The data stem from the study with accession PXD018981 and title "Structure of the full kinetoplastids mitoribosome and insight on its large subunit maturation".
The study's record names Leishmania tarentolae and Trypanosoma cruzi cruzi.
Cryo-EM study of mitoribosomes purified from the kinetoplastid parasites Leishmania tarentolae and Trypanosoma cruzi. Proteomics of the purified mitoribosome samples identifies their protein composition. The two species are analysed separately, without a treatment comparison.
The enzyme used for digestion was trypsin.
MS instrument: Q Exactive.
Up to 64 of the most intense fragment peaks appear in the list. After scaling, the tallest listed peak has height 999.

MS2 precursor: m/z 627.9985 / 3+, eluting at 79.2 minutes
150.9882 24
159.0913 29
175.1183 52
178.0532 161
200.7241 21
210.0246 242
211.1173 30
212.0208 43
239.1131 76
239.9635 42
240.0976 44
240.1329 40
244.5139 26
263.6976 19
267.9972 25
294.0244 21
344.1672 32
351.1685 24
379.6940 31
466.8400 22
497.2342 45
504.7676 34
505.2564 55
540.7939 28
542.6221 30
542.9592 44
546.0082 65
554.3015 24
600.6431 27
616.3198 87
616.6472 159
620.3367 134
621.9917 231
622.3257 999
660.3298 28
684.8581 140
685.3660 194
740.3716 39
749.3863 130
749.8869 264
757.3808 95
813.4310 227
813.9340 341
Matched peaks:
  159.09 W immonium
  175.12 y1
  239.11 b2-H2O
  240.10 b2-NH3
  344.17 y2-NH3
  497.23 b4-NH3
  504.77 b9-H2O++
  505.26 b9-NH3++
  542.62 y14+++
  542.96 y14+++ M+1
  554.30 b10-H2O++
  620.34 y11++
  621.99 prec-H2O+++
  622.33 prec-NH3+++
  660.33 y5
  684.86 y12++
  685.37 y12++ M+1
  740.37 y13-H2O++
  749.39 y13++
  757.38 y6
  813.43 y14++
  813.93 y14++ M+1
Interpretation: QQKEEGAVRVPPAMWR
ID confidence: 90%
Not ruled out: -
PTMs: none
Chemical formula: C82H132N26O23S
Calculated monoisotopic mass: 1880.9679 Da
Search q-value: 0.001
Measured neutral mass: 1880.974 Da
Order not fixed by the main ion series: G6-V10, P12-W15